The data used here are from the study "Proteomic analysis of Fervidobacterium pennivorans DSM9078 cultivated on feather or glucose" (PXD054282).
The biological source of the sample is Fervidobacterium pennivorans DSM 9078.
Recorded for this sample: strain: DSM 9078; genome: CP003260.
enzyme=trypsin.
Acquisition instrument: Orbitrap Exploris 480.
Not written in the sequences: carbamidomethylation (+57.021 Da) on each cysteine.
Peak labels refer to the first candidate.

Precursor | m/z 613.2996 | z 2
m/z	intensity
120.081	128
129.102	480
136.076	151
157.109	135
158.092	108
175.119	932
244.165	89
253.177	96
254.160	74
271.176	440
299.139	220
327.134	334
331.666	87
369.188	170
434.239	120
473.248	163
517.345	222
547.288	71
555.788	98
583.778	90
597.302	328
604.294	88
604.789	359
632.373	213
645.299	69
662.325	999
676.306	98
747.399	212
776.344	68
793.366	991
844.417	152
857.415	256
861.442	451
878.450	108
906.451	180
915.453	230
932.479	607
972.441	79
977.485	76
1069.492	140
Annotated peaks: y7 at 857.42, y8 at 972.44, y9 at 1069.49, b2 at 254.16, b3 at 369.19, b6 at 676.31, b8(2+) at 473.25, parent-H2O(2+) at 604.29, parent-NH3(2+) at 604.79, immonium F at 120.08, immonium Y at 136.08
Ranking:
1. RPDGSYIRFD 0.85
Mods: none
Formula: C54H80N16O17
Calculated monoisotopic mass: 1224.5887 Da
Precursor error: -3.3 ppm
From protein: Large ribosomal subunit protein uL14 (rplN, H9UD87)
Residues: 71-80
Taxon: Fervidobacterium pennivorans
Neutral mass: 1224.585 Da
Specificity: one end was not made by the enzyme
Order not fixed by the main ion series: G4-Y6, I7-R8, F9-D10